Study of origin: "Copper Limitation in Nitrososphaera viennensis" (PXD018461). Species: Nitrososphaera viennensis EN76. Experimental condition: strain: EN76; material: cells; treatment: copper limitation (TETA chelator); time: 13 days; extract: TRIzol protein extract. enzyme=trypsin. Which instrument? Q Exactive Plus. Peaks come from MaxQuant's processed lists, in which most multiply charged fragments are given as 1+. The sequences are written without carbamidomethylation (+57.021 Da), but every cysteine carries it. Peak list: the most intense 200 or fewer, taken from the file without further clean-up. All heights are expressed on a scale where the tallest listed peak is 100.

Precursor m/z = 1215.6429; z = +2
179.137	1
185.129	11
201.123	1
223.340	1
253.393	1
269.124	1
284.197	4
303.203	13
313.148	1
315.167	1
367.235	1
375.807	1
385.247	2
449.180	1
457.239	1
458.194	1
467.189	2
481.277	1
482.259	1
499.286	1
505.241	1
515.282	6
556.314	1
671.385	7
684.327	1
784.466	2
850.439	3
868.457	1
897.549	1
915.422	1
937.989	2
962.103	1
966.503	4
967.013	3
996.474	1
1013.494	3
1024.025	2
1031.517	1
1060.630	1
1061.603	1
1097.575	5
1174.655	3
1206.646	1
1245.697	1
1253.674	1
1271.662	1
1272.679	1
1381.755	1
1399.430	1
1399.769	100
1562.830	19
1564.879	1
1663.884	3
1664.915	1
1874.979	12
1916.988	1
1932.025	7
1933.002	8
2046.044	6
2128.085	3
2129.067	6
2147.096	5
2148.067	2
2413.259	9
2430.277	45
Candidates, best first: {"ALVTNGPNTYPGANYIIRPDGVK": "secure, 99%"}
Mods: none
Formula: C109H172N30O33
Calculated monoisotopic mass: 2429.2703 Da
Precursor error: +0.4 ppm
Protein: Multifunctional fusion protein (rpoA, A0A060HJ87)
Protein positions: 419-441
Protein's organism: Nitrososphaera viennensis
Order not fixed by the main ion series: A1-L2, P7-N8, P11-G12, P19-D20, G21-K23
Peak annotations:
303.203: y3
515.282: y5
671.385: y6
784.466: y7
897.549: y8
1060.630: y9
1174.655: y10
1245.697: y11
1399.769: y13
1562.830: y14
1663.884: y15
1874.979: y17
937.989: y17++
1932.025: y18
966.503: y18++
2046.044: y19
2147.096: y20
185.129: b2
284.197: b3
385.247: b4
499.286: b5
556.314: b6
868.457: b9
1031.517: b10
2128.085: b20
1381.755: y13-H2O
2129.067: y20-H2O
367.235: b4-H2O
481.277: b5-H2O
482.259: b5-NH3
850.439: b9-H2O
1013.494: b10-H2O
1206.646: precursor-H2O++
2430.277: precursor
201.123: internal-VT
269.124: internal-NGP
315.167: internal-VTN
967.013: y18++ isotope